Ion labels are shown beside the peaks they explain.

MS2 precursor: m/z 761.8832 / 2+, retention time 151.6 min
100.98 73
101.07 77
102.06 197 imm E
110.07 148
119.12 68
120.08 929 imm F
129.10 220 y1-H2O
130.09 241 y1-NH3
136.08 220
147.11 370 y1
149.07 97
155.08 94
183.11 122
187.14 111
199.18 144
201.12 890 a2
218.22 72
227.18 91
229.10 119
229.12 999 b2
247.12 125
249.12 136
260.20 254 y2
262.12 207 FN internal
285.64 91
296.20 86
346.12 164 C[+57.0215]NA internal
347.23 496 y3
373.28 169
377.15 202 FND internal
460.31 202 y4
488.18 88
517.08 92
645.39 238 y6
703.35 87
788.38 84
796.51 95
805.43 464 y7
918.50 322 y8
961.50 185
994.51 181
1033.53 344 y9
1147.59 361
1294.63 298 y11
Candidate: VEFNDLC[+57.0215]NAISLK [99%]
PTMs: carbamidomethylation on C7 | Theoretical neutral mass: 1521.7497 Da | Intensity explained: 69% | Bonds covered: 9 of 12 | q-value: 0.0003 | Protein match: Putative two-pore calcium channel (PpTPC1, Q05KM6) | Protein's organism: Physcomitrium patens | Measured neutral mass: 1521.752 Da | Residues whose order the peaks leave open: V1-E2, F3-N4, N8-A9

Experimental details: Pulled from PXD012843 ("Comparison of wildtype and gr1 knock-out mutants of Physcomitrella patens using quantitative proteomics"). The origin of the sample is Physcomitrium patens. Experimental condition: material: protonema; treatment: high light; time: 1 h; mixed genotypes: wild type background (plastid roGFP2 sensor line) and gr1 knockout. Protein cleavage by trypsin. MS instrument: Q Exactive | fragmentation: HCD.